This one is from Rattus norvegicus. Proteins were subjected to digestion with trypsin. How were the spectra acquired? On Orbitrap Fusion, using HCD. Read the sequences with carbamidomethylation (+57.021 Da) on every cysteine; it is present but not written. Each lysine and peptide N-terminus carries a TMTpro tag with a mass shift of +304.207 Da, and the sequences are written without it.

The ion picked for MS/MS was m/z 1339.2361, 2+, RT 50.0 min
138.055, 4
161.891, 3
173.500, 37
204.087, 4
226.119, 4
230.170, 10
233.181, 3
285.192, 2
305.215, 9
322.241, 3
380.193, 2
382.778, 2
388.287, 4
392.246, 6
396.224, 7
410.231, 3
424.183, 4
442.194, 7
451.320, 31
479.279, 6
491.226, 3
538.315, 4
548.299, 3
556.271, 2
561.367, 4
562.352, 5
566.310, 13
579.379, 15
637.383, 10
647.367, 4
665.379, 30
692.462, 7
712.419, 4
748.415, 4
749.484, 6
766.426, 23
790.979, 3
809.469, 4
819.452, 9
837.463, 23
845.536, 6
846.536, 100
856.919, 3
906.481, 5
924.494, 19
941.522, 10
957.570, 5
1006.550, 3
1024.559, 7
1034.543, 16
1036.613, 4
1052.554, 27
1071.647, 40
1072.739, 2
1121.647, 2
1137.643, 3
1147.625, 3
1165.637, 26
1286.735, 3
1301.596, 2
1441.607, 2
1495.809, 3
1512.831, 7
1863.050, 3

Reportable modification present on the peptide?
No, none.

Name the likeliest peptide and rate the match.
{"SSSVTASQLPESQPQPGLQK": 0.99}

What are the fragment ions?
226.119,internal QP
305.215,cleaved tag
380.193,internal PQPG
392.246,b1
396.224,internal QPGL
442.194,internal PESQ
451.320,y1
479.279,b2
538.315,a3
548.299,b3-H2O
561.367,y2-H2O
562.352,y2-NH3
566.310,b3
579.379,y2
637.383,a4
647.367,b4-H2O
665.379,b4
692.462,y3
748.415,b5-H2O
749.484,y4
766.426,b5
809.469,a6
819.452,b6-H2O
837.463,b6
846.536,y5
906.481,b7-H2O
924.494,b7
957.570,y6-NH3
1024.559,a8
1034.543,b8-H2O
1052.554,b8
1071.647,y7
1137.643,a9
1147.625,b9-H2O
1165.637,b9
1286.735,y9
1495.809,y11-NH3
1512.831,y11

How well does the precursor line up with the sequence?
Calculation gives m/z 1339.2363, hence an error of -0.1 ppm.